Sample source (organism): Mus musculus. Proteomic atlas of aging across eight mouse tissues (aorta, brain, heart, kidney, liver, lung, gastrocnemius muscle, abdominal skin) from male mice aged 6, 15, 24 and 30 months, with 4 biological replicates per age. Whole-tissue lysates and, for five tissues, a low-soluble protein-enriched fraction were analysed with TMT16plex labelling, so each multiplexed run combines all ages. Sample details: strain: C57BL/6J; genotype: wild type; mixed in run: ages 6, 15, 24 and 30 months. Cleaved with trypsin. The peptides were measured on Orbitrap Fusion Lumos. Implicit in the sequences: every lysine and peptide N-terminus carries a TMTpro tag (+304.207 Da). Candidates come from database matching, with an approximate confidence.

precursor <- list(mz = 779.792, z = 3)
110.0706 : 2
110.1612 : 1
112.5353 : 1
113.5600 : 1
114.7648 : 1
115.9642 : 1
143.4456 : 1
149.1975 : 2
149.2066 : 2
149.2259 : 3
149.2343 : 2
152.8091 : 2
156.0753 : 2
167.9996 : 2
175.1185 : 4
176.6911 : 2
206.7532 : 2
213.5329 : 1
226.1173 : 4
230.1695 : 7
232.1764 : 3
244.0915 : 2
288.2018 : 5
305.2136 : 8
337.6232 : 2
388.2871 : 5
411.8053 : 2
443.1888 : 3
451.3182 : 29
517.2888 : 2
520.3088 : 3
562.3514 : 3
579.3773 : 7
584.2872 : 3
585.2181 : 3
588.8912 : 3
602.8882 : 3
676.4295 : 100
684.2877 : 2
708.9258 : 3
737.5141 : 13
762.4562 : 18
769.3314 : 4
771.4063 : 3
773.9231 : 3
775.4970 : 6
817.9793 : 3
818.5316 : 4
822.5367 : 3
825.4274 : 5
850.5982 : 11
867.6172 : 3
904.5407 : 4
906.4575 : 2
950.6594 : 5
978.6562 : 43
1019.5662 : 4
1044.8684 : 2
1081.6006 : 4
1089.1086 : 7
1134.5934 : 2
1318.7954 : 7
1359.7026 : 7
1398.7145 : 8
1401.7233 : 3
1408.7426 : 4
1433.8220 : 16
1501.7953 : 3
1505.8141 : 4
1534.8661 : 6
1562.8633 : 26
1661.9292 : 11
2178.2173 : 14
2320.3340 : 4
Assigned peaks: y3 676.43; b3 978.66; y1 451.32; b8 1562.86; b7 1433.82; b1 737.51; b2 850.60; b9 1661.93; whole tag 305.21; b6 1318.80; y9 1359.70; y2 579.38; y4 775.50; a8 1534.87; a3 950.66; internal-QP 226.12; y5 904.54; y6 1019.57; y2-17 562.35; y7 1134.59; internal-QD 244.09
Peptide call: KLQPQDDEVPQK
P(correct): 0.99
Elemental formula: C85[13C]21H176N20[15N]6O31
Monoisotopic mass: 2336.3521 Da
Matched intensity: 63%
Protein match: mRNA cap guanine-N(7) methyltransferase (Rnmt, Q9D0L8)
Taxon: Mus musculus
Precursor neutral mass: 2336.354 Da
Order not fixed by the main ion series: P4-Q5